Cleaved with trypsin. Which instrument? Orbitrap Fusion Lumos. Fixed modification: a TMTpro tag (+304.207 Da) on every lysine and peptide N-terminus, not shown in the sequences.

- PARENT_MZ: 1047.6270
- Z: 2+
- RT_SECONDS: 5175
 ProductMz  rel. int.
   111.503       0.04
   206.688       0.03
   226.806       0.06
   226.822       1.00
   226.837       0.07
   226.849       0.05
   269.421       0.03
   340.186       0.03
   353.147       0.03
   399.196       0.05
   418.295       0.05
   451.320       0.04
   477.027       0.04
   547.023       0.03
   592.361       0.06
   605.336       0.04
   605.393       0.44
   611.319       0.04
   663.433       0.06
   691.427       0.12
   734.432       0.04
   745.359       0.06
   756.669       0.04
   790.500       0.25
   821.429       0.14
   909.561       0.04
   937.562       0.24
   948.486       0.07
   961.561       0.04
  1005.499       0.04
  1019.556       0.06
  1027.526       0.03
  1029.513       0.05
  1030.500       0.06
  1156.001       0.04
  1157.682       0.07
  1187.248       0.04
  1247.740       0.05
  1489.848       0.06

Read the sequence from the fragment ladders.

The precursor's neutral mass is 2093.239 Da, given m/z 1047.6270 and charge 2+.

The y series goes from the C-terminus, and its starting value is water plus a proton (19.018):
y1 451.320: +432.302 = K(+304.21)
y3 605.393: +154.073 = perhaps G + P (order unknown)
y4 734.432: +129.039 = E
y6 961.561: +227.129 = perhaps A + R, or L/I + N, or Q + V (order unknown)
y8 1157.682: +196.121 = perhaps P + V (order unknown)
Last y ion to MH+: 936.56 = an unassigned stretch

Reading the b ions from the N-terminus, with a proton (1.007) as the start:
b1 418.295: +417.288 = L/I with the terminal +304.21
b3 592.361: +174.066 = perhaps A + C, or S + S (order unknown)
b4 691.427: +99.066 = V
b5 790.500: +99.073 = V
b6 937.562: +147.062 = F
b? 1247.740: +310.178 = an unassigned stretch
b? 1489.848: +242.108 = perhaps E + L/I, or N + Q (order unknown)
Interval from the last b ion to the full peptide (MH+ less H2O): 586.39 = an unassigned stretch

From b 1247.740, y 961.561 and the neutral mass: 114.05 = N
From b 1247.740, y 734.432 and the neutral mass: 113.08 = L/I

Result: L{174.066}VVF{196.121}NLE{154.073}K, incomplete where a mass is shown. Leu and Ile weigh the same, so both are written L.

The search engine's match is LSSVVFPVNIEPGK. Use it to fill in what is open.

174.066: SS, 174.064 by calculation
196.121: PV, 196.121 by calculation
154.073: PG, 154.074 by calculation
Calculated mass 2093.238 Da; observed 2093.239 Da.

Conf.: secure
Ions assigned:
340.186,int IEP
418.295,b1
451.320,y1
592.361,b3
605.393,y3
663.433,a4
691.427,b4
734.432,y4
790.500,b5
937.562,b6
961.561,y6
1157.682,y8
1247.740,b9
1489.848,b11